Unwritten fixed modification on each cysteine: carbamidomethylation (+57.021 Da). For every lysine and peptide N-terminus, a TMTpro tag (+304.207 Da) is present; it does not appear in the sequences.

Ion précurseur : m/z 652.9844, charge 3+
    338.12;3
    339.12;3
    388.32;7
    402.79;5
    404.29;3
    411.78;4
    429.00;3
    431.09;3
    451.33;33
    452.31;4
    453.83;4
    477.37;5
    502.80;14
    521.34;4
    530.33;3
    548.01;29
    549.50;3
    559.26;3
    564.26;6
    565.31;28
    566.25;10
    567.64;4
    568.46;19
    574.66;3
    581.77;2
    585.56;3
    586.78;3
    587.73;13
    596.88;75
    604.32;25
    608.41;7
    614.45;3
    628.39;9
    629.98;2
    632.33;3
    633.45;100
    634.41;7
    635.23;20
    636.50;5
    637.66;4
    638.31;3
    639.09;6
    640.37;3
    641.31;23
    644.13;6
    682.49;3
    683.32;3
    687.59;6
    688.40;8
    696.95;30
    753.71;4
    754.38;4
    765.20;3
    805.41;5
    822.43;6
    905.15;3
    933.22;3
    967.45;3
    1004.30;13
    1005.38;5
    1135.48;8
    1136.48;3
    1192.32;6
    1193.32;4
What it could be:
1. SQS[Phospho]MDAMGLSNK, 0.55
2. S[Phospho]QSMDAMGLSNK, 0.45
Protein match: Rap1 GTPase-activating protein 1 (Rap1gap, A2ALS5)
Species: Mus musculus
Measured neutral mass: 1955.931 Da
Assigned peaks for the leading candidate: 451.33: y1+ | 565.31: y2+ | 822.43: y5+ | 477.37: y6++ | 933.22: b5+ | 1004.30: b6+ | 502.80: b6++ | 1135.48: b7+ | 568.46: b7++ | 1192.32: b8+ | 596.88: b8++ | 696.95: b10++ | 453.83: b6-H3PO4++ | 548.01: b8-H3PO4++ | 587.73: b8-H2O++ | 604.32: b9-H3PO4++ | 452.31: y1+ 13C | 566.25: y2+ 13C | 1005.38: b6+ 13C | 1136.48: b7+ 13C | 1193.32: b8+ 13C

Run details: The sample comes from Mus musculus. Experimental condition: strain: Collaborative Cross strains (mixed in multiplex); material: kidney; treatment: fasted 6 hours; extract: Fe-NTA phosphopeptide enrichment; multiplexed samples: male and female mice of 58 Collaborative Cross strains plus pooled reference. Protein cleavage by trypsin. Spectra were acquired by CID fragmentation. Fragment m/z values are accurate only to about 0.5.